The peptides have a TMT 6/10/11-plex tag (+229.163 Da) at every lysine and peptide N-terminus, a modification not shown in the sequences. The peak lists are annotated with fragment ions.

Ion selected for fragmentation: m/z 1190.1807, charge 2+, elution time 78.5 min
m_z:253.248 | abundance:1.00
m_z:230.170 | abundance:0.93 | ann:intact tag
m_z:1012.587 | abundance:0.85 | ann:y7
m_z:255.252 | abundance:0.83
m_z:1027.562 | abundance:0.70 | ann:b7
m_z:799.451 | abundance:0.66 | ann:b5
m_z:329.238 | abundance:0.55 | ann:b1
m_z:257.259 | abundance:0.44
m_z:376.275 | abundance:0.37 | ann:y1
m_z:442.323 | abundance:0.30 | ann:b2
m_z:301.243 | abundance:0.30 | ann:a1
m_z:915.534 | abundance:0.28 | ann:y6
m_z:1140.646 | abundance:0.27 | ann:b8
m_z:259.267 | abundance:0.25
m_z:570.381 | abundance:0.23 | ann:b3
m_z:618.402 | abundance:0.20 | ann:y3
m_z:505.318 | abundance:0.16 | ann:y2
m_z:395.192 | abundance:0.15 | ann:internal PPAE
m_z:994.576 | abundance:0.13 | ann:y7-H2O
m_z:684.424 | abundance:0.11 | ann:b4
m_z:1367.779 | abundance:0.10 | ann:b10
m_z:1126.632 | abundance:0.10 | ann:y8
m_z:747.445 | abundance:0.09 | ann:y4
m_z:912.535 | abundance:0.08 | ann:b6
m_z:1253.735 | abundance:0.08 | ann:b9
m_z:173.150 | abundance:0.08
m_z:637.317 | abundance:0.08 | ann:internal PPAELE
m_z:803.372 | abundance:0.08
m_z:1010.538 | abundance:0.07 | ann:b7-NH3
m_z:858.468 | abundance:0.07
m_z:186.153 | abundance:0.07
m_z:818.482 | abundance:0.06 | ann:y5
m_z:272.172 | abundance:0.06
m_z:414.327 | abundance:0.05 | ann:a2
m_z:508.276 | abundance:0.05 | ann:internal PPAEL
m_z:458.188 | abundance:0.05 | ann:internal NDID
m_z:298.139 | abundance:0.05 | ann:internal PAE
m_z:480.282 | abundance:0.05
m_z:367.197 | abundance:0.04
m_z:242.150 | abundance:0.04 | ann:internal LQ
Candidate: VLQNDIDLLNPPAELEK (0.99)
Modifications: only the fixed ones; Intensity explained: 71%; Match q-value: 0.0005; Termini: one end was not made by the enzyme

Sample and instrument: The sample derives from Lathyrus oleraceus subsp. oleraceus. Sample details: material: seed protein isolate. The digestion used trypsin. The instrument was Q Exactive.